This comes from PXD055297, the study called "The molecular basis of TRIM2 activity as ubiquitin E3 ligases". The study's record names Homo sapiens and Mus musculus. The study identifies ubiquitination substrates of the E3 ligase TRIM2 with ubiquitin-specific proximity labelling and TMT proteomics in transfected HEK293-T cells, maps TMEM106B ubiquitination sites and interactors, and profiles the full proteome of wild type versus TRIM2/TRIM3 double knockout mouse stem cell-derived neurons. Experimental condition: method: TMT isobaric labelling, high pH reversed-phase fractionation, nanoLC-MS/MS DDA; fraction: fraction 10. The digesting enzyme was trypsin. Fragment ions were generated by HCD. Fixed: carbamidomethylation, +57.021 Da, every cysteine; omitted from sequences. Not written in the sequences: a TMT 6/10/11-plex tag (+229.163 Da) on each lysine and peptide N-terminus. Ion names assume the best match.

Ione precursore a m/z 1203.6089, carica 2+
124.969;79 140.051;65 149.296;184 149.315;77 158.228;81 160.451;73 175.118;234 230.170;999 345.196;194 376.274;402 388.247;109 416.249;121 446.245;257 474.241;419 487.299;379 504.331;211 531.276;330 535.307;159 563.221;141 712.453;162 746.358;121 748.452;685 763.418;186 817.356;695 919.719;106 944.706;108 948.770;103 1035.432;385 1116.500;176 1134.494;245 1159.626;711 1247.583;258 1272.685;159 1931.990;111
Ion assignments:
ion	m/z
intact tag	230.170
b1	345.196
y1	376.274
a2	446.245
b2	474.241
y2	504.331
y4	748.452
b5	817.356
b7	1035.432
b8	1134.494
y9	1159.626
b9	1247.583
Top hit: DEPMDMSVIPAGGEPFQK - 0.99
Molecular formula: C100[13C]8H170N22[15N]2O33S2; Mass error: +0.8 ppm; Matched intensity: 63%; Protein: Uncharacterized protein (Trp53bp1, Q3UG49); Measured neutral mass: 2405.203 Da; Order taken from the database: P3-D5, M6-S7, P10-E14, P15-F16